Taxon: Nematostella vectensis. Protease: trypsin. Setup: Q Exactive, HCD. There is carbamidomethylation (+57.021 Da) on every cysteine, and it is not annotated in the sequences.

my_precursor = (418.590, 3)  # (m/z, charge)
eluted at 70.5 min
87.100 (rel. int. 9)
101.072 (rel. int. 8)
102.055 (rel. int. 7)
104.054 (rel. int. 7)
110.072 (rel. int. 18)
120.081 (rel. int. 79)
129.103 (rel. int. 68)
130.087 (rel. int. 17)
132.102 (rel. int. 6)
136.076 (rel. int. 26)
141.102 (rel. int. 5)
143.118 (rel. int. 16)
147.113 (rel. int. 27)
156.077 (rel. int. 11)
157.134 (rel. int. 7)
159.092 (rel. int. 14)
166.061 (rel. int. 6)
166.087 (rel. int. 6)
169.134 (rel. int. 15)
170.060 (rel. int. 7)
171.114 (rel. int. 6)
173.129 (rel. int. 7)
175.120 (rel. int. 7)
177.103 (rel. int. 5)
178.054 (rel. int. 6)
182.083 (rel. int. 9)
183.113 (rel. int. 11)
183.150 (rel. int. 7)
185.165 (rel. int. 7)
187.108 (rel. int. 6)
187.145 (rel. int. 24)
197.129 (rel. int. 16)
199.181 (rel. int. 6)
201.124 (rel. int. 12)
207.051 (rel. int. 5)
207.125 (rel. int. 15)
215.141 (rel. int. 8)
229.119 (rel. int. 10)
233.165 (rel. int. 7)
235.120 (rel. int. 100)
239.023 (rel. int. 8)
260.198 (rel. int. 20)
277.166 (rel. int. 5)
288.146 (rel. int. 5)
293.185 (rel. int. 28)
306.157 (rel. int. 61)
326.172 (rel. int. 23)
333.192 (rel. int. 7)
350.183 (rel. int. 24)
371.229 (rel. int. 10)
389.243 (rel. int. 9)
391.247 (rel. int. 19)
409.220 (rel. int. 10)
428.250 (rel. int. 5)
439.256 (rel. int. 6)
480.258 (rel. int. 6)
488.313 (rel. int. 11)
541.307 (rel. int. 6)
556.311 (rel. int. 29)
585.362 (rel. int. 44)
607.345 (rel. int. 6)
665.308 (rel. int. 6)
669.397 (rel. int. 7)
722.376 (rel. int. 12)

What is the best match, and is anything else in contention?
KAEVAGLPVELK 99%

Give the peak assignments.
m/z 102.055: immonium E
m/z 129.103: y(1)-18
m/z 130.087: y(1)-17
m/z 147.113: y(1)
m/z 183.113: b(2)-17
m/z 260.198: y(2)
m/z 293.185: y(5)^2
m/z 326.172: internal PVE
m/z 371.229: y(3)-18
m/z 389.243: y(3)
m/z 428.250: b(4)
m/z 439.256: internal LPVE
m/z 488.313: y(4)
m/z 556.311: b(6)
m/z 585.362: y(5)
m/z 669.397: b(7)

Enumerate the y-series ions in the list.
y1, y2, y3, y4 and y5.